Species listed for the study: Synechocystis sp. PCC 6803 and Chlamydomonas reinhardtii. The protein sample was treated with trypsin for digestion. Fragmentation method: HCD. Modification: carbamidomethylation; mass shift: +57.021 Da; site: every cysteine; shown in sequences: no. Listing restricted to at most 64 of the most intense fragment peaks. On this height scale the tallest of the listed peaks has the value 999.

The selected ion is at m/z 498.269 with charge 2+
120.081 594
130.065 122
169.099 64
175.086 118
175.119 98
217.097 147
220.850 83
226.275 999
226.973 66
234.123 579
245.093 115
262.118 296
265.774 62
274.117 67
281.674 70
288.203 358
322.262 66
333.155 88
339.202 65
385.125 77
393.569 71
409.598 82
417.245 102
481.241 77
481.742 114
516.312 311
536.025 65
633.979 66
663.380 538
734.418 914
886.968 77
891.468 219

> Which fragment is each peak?
175.119 y1+ +R | 288.203 y2+ +L | 417.245 y3+ +E | 516.312 y4+ +V | 663.380 y5+ +F | 734.418 y6+ +A | 262.118 b2+ +NF | 333.155 b3+ +A | 245.093 b2-NH3+ | 234.123 a2+ | 120.081 imm(F)

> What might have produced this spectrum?
NFAFVELR
Chance of being right: 99%

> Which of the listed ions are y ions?
y1, y2, y3, y4, y5 and y6.

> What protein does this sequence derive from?
Splicing factor U2af large subunit (CHLRE_09g391949v5, A0A2K3DE86, Chlamydomonas reinhardtii), residues 225 to 232.

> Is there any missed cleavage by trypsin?
No.